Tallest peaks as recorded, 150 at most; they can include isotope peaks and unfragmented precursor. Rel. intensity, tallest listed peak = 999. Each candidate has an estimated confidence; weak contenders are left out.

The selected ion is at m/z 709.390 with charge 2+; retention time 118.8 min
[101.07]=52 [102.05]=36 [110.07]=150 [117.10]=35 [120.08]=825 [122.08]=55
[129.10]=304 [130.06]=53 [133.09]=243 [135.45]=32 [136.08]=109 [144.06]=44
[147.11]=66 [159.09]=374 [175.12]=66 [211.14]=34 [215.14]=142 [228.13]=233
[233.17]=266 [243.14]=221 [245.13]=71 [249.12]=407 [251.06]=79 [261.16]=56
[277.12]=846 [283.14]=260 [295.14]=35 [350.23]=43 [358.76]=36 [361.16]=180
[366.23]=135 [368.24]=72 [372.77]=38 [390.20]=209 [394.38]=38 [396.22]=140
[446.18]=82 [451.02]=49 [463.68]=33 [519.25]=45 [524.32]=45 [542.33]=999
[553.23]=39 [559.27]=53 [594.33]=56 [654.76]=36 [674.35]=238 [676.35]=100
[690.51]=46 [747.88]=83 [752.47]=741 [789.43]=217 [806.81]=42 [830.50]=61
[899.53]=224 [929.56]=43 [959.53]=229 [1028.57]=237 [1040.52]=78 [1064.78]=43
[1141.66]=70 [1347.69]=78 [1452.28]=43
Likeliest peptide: FEIEFPLPGQIK (confidence 99%)
Calculated mass: 1416.7653 Da | Share of listed intensity explained: 59% | Backbone bonds with an ion: 6 of 11 | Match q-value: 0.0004 | Source protein: Uncharacterized protein (GSPATT00037647001, A0CEJ2) | Location: 348-359 | Neutral mass: 1416.765 Da
Interpreted peaks: Imm-Q = 101.07, Imm-E = 102.05, Imm-F = 120.08, y1-H2O = 129.10, y1 = 147.11, int. PL = 211.14, int. EI-CO = 215.14, int. EI = 243.14, int. FP = 245.13, a2 = 249.12, b2 = 277.12, int. PGQ = 283.14, b3 = 390.20, int. LPGQ = 396.22, b4 = 519.25, y5 = 542.33, y7 = 752.47, y8 = 899.53, y9 = 1028.57, y10 = 1141.66

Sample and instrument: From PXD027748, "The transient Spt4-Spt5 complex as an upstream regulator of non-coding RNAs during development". Biological source: Paramecium tetraurelia. Experimental condition: material: whole-cell extract; time: beginning of sexual cycle (meiosis); medium: WGP medium, then starved; extract: anti-FLAG immunoprecipitate. Digestion enzyme: trypsin. Mass spectrometer used: Q Exactive.